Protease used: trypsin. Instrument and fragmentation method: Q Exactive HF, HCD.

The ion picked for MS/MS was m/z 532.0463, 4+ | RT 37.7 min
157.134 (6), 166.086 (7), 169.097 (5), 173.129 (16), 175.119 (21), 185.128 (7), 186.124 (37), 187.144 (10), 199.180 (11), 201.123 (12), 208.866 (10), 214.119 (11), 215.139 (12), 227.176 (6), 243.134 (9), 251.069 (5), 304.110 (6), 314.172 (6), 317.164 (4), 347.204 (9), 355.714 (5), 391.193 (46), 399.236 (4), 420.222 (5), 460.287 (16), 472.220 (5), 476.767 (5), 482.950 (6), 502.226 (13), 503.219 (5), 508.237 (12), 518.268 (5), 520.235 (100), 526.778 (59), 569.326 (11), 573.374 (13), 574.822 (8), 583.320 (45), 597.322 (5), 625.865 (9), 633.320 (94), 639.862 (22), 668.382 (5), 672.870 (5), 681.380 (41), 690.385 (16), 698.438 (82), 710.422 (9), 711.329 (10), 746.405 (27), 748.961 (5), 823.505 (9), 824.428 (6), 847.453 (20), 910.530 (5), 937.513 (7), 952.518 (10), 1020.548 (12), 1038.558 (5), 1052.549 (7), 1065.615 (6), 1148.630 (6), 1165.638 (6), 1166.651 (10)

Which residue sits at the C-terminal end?
Arginine (R).

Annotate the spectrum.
{"175.12": "y1", "186.12": "a2", "187.14": "int. LT-CO", "199.18": "int. IL-CO", "214.12": "b2", "215.14": "int. LT", "227.18": "int. IL", "243.13": "int. LE", "317.16": "y5 2+", "391.19": "y3", "399.24": "b4", "502.23": "y4-H2O", "518.27": "b10-NH3 2+", "520.24": "y4", "526.78": "b10 2+", "583.32": "b11 2+", "633.32": "y5", "639.86": "b12 2+", "681.38": "b13-H2O 2+", "690.39": "b13 2+", "746.41": "y6", "847.45": "y7", "937.51": "b9", "1052.55": "b10", "1165.64": "b11"}

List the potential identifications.
#1 NVKGPVREGDILTLLESER: 0.99